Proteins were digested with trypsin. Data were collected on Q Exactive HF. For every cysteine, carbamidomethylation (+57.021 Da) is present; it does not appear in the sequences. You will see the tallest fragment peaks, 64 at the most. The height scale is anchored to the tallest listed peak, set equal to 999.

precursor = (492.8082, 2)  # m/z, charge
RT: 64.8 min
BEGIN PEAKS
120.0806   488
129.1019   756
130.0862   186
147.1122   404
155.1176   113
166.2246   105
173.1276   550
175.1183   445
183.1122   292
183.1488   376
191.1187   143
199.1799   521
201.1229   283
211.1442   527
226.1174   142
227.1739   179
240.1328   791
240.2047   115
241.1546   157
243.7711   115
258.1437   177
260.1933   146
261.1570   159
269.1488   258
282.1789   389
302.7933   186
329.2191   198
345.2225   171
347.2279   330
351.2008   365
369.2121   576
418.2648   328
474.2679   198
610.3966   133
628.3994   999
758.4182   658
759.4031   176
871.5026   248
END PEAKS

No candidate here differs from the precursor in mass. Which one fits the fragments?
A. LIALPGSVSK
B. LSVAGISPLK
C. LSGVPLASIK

C, i.e. LSGVPLASIK.

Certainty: firm, 99%
Assignments: y1-H2O (129.1019), y1-NH3 (130.0862), y1 (147.1122), a2 (173.1276), b2-H2O (183.1122), b2 (201.1229), b3-H2O (240.1328), b3 (258.1437), y2 (260.1933), internal PLA (282.1789), y3-H2O (329.2191), y3 (347.2279), internal PLAS (369.2121), y4 (418.2648), y6 (628.3994)